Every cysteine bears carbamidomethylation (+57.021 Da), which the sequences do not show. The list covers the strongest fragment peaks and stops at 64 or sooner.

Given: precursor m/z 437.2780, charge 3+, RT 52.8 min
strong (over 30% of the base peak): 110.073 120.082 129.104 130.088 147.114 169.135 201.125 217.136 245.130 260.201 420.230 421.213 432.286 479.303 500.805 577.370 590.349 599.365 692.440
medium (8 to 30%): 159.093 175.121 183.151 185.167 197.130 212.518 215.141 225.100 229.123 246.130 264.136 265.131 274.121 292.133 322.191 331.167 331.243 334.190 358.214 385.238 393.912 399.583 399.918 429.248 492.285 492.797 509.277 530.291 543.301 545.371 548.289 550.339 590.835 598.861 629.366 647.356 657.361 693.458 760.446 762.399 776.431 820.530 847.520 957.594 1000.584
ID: no confident match
Measured neutral mass: 1308.812 Da

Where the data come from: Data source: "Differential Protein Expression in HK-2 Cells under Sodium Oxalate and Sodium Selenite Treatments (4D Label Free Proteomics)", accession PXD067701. This one is from Homo sapiens. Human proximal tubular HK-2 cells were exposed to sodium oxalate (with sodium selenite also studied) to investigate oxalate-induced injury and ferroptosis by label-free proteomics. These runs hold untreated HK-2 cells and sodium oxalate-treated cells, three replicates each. Sample conditions: strain: HK-2; material: cells; treatment: sodium oxalate. Digestion protease: trypsin. Instrument and fragmentation method: Q Exactive, HCD.